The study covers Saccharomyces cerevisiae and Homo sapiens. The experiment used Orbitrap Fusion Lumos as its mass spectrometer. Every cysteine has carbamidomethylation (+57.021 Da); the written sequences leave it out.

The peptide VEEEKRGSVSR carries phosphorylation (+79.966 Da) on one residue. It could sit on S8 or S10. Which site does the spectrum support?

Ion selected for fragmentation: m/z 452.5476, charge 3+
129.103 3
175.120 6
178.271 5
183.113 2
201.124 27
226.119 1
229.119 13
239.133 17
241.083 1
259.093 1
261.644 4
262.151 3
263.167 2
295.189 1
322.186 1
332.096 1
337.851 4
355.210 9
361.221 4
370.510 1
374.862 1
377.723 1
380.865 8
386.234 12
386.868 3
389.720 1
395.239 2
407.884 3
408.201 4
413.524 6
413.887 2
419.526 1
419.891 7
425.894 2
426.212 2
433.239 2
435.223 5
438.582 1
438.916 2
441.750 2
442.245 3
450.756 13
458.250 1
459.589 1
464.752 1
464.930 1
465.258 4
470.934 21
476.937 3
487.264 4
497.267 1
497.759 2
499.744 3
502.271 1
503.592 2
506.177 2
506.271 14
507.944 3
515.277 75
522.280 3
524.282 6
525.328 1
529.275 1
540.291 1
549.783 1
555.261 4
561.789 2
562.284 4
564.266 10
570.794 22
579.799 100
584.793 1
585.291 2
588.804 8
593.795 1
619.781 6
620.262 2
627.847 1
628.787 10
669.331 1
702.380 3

The modification is assigned to S8: VEEEKRGS[Phospho]VSR. y2 at 262.151 and y3 at 361.221: consistent with S8, not with S10.

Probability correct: 95%
Fragment ions: 175.12 [y1], 201.12 [a2], 229.12 [b2], 241.08 [internal EE-H2O], 259.09 [internal EE], 262.15 [y2], 322.19 [y6-H3PO4 2+], 361.22 [y3], 386.23 [y7-H3PO4 2+], 419.53 [y10 3+], 419.89 [prec-H3PO4 3+], 435.22 [y7 2+], 450.76 [y8-H3PO4 2+], 487.26 [y5-H3PO4], 499.74 [y8 2+], 515.28 [y9-H3PO4 2+], 555.26 [y9-H2O 2+], 564.27 [y9 2+], 579.80 [y10-H3PO4 2+], 619.78 [y10-H2O 2+], 628.79 [y10 2+]